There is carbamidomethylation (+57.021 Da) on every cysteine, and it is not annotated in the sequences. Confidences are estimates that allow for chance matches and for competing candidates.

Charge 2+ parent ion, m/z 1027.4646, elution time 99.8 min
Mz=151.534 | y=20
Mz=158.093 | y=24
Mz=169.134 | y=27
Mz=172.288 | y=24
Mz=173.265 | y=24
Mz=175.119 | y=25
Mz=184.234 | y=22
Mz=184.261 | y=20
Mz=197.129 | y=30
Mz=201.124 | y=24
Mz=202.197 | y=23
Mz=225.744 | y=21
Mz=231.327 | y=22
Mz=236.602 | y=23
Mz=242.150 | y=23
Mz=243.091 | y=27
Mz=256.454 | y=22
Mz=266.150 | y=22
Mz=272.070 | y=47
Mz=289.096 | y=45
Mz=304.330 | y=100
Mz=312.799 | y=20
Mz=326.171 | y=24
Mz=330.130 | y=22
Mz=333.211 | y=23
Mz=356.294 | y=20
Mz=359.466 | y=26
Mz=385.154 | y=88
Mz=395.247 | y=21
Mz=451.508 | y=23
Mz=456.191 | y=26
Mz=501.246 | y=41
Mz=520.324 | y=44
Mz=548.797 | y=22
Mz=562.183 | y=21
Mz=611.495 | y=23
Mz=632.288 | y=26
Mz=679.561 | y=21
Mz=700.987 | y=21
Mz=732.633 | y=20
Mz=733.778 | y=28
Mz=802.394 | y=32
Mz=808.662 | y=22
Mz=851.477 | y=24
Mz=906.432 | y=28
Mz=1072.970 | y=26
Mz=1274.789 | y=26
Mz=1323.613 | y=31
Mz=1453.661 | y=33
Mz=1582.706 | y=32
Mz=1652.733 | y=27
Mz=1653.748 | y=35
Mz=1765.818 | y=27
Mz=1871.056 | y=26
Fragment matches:
- y1, 175.119
- y3, 501.246
- y4, 632.288
- y6, 802.394
- y10, 1323.613
- y13, 1652.733
- y14, 1765.818
- b2, 289.096
- y1-NH3, 158.093
- b2-NH3, 272.070
- b3-NH3, 385.154
- b4-NH3, 456.191
- AEE internal, 330.130
- y13 13C, 1653.748
Interpretation: QCLAEESTFWGLMYYR (90%)
Molecular formula: C93H132N22O27S2
Calculated monoisotopic mass: 2052.9074 Da
Error: +3.5 ppm
Matched intensity: 32%
Backbone bonds with an ion: 7 of 15
Measured neutral mass: 2052.915 Da
Termini: one end was not made by the enzyme
Order not shown by the fragments: Q1-C2, A4-E6, S7-W10, G11-L12

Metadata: The digesting enzyme was trypsin. Note that the instrument was Q Exactive.